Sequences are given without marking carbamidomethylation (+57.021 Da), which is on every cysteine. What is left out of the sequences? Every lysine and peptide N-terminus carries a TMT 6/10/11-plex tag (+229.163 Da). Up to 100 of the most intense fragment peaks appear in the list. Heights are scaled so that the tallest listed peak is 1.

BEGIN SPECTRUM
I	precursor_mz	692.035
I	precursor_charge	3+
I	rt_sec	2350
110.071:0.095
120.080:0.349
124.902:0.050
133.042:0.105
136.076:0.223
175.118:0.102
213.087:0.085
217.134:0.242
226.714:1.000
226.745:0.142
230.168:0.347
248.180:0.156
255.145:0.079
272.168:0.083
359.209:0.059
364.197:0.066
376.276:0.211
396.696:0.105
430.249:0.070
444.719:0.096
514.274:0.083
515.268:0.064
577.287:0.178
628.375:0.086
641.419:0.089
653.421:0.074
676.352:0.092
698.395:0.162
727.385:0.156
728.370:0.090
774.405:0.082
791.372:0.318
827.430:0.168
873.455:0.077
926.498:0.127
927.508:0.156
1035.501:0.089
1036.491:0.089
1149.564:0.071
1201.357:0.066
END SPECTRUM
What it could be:
#1 EAM(ox)VDPFLVEALQNPR | fairly high, 90%
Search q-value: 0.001
Measured neutral mass: 2073.083 Da
Fragment annotation: [(120.080, "imm. F"), (175.118, "y1"), (230.168, "whole tag"), (255.145, "y2-NH3"), (272.168, "y2"), (359.209, "b1"), (430.249, "b2"), (514.274, "y4"), (577.287, "b3"), (676.352, "b4"), (698.395, "y6"), (727.385, "b5-CH4SO"), (791.372, "b5"), (827.430, "y7"), (926.498, "y8"), (1035.501, "b7"), (1036.491, "b7 M+1")]

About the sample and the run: The sample under study is from Arabidopsis thaliana. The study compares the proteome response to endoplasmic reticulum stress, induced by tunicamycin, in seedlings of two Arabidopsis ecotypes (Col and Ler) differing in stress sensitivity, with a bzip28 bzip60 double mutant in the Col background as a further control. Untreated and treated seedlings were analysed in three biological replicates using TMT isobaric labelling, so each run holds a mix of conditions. Digestion was done with trypsin. The measurements used Q Exactive as the mass spectrometer and HCD for fragmentation.